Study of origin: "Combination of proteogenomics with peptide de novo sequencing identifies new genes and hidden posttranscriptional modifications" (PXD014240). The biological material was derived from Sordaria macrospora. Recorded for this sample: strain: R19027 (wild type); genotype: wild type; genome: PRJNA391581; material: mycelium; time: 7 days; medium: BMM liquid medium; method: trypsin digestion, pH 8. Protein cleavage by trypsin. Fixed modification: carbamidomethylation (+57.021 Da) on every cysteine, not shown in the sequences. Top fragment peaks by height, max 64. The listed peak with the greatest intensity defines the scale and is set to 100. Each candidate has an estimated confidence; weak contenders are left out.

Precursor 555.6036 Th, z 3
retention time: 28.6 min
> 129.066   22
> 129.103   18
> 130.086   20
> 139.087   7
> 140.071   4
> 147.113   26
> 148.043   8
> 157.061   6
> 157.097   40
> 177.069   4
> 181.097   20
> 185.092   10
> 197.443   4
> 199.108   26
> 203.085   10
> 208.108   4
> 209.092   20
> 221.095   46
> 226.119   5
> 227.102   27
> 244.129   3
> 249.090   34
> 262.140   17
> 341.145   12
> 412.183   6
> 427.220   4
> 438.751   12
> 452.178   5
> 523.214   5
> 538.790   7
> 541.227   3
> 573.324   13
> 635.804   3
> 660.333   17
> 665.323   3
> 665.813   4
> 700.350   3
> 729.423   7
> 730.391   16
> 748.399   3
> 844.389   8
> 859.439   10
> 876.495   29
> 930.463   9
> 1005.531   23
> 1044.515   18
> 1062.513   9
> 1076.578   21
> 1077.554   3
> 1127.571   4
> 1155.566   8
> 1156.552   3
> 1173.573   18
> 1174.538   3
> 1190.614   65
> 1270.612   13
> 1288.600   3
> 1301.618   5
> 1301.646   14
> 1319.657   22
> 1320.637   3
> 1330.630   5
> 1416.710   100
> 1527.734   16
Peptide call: M(+15.99)TPENAEFRPTLDK
Chance of being right: 99%
Modified residues: oxidation on M1
Molecular formula: C71H113N19O25S
Monoisotopic mass: 1663.7876 Da
Bond coverage: 10 of 13
Protein: Hemerythrin-like domain-containing protein (SMACR_07679, A0A8S8ZVJ3)
Protein positions: 133-146
Measured neutral mass: 1663.789 Da
Residues whose order the peaks leave open: M1-T2, P10-L12
Assigned peaks:
y1-18	129.10
y1-17	130.09
y1	147.11
int TP-18	181.10
b2-64	185.09
int TP	199.11
int PE-18	209.09
a2	221.10
int PE	227.10
y2-18	244.13
b2	249.09
y2	262.14
int PEN	341.15
int PENA	412.18
int PTLD	427.22
y7^2	438.75
y9^2	538.79
int PENAE	541.23
y5	573.32
y11^2	660.33
y12-17^2	700.35
y6	729.42
y7	876.50
y8	1005.53
y9	1076.58
y10	1190.61
y11-18	1301.65
y11	1319.66
y12	1416.71